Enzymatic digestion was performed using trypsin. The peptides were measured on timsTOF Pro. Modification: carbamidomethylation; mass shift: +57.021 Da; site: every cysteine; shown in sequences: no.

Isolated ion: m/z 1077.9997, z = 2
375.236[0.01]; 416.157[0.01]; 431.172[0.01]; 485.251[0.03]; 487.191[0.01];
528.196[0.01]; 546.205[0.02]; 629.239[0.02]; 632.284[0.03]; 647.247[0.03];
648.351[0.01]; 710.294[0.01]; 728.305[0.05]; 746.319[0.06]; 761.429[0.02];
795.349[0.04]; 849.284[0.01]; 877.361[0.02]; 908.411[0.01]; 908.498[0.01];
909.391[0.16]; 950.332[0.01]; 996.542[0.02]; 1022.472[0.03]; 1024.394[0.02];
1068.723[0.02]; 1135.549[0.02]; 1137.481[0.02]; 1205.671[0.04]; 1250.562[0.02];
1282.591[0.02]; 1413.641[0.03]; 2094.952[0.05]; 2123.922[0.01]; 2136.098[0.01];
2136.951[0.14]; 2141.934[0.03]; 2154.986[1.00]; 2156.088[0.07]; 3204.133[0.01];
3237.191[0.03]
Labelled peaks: y(3) = 375.236; y(5) = 648.351; y(6) = 761.429; y(7) = 908.498; y(10) = 1205.671; b(3) = 416.157; b(4) = 487.191; b(7) = 849.284; b(8) = 950.332; precursor = 2154.986
Best match: WNDASCDTPLSFICLISR (90%)
Formula: C93H143N25O30S2; Explained intensity: 51%; Backbone bonds with an ion: 8 of 17; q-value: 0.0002